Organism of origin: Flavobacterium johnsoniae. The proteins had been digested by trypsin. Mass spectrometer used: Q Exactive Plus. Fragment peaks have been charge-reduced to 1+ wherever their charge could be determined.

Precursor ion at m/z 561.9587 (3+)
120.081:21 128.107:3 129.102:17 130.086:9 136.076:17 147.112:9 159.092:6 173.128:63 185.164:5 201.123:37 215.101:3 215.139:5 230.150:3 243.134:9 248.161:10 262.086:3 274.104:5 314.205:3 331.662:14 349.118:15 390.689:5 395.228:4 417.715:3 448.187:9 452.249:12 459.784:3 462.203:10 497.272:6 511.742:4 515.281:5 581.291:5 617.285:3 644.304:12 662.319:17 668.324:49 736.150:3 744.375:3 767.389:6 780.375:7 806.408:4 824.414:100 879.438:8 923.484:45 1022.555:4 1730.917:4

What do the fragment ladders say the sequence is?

The neutral mass is 1682.854 Da for the 3+ precursor at m/z 561.9587.

y ions: C-terminus first, starting mass water plus a proton (19.018):
y1 147.112: +128.094 = K
y2 248.161: +101.049 = T
y3 395.228: +147.067 = F
y4 452.249: +57.021 = G
y5 581.291: +129.042 = E
y6 668.324: +87.033 = S
y7 767.389: +99.065 = V
y8 824.414: +57.025 = G
y9 923.484: +99.070 = V
y10 1022.555: +99.071 = V
Between the last y ion and the whole peptide (MH+): 661.31 = a gap (residues unknown)

b series from the N-terminal end, starting value H+ (1.007):
b2 201.123: +200.116 = a gap that may be L/I + S, or T + V (this step gives no order)
b3 314.205: +113.082 = L/I
b5 515.281: +201.076 = a gap that may be N + S (this step gives no order)
b6 662.319: +147.038 = M(+15.99)

Combined: [200.116 Da]L[201.076 Da]M[Oxidation]VVGVSEGFTK. These steps give only the mass of each gap. Leu and Ile weigh the same, so both are written L.

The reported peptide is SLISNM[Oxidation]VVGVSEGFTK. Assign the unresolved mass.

200.116 Da is SL, whose residues add up to 200.116.
201.076 Da is SN, whose residues add up to 201.075.
The peptide's calculated mass is 1682.855 Da.

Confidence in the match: 99%
Peak identities: 824.414: y8, 173.128: a2, 668.324: y6, 923.484: y9, 201.123: b2, 120.081: Imm-F, 129.102: y1-H2O, 662.319: b6, 349.118: int. SNM[Oxidation], 644.304: b6-H2O, 452.249: y4, 462.203: int. ISNM[Oxidation], 248.161: y2, 147.112: y1, 130.086: y1-NH3, 448.187: int. SNM[Oxidation]V, 767.389: y7, 497.272: b5-H2O, 581.291: y5, 515.281: b5, 274.104: int. SEG, 1022.555: y10, 806.408: y8-H2O, 395.228: y3, 262.086: int. NM[Oxidation], 230.150: y2-H2O, 314.205: b3